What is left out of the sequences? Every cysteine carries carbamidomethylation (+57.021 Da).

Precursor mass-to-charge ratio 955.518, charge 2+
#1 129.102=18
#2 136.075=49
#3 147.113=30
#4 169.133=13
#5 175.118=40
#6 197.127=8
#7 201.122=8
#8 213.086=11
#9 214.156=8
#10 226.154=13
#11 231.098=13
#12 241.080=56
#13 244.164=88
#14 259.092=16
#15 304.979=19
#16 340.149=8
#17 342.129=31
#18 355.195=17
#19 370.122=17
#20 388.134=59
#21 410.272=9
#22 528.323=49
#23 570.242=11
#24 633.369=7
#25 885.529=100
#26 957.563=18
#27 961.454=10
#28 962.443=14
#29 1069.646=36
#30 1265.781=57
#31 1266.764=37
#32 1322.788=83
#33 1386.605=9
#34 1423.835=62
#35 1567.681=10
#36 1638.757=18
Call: EEEVTGPVIAPLFPQKR
Confidence: 99%
Mods: none | Bond coverage: 9 of 16 | Protein match: U5 small nuclear ribonucleoprotein 200 kDa helicase (Snrnp200, Q6P4T2) | Location: 2044-2060 | Stretches of unproven order: P7-V8, I9-A10, P11-F13, P14-K16
What each peak is:
#1 129.102=18 (none)
#2 136.075=49 (none)
#3 147.113=30 (none)
#4 169.133=13 (PV-CO internal)
#5 175.118=40 (y1)
#6 197.127=8 (PV internal)
#7 201.122=8 (VT internal)
#8 213.086=11 (none)
#9 214.156=8 (none)
#10 226.154=13 (none)
#11 231.098=13 (a2)
#12 241.080=56 (b2-H2O)
#13 244.164=88 (none)
#14 259.092=16 (b2)
#15 304.979=19 (none)
#16 340.149=8 (none)
#17 342.129=31 (none)
#18 355.195=17 (VTGP internal)
#19 370.122=17 (b3-H2O)
#20 388.134=59 (b3)
#21 410.272=9 (none)
#22 528.323=49 (y4)
#23 570.242=11 (b5-H2O)
#24 633.369=7 (none)
#25 885.529=100 (y7)
#26 957.563=18 (none)
#27 961.454=10 (none)
#28 962.443=14 (none)
#29 1069.646=36 (y9)
#30 1265.781=57 (y11)
#31 1266.764=37 (none)
#32 1322.788=83 (y12)
#33 1386.605=9 (none)
#34 1423.835=62 (y13)
#35 1567.681=10 (none)
#36 1638.757=18 (none)

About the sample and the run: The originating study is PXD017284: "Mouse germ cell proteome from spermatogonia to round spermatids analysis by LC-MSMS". The sample was taken from Mus musculus. Recorded for this sample: material: male germ cells; fraction: fraction 3. The digest was prepared with trypsin. For these measurements the instrument was Q Exactive HF and fragmentation was done by HCD.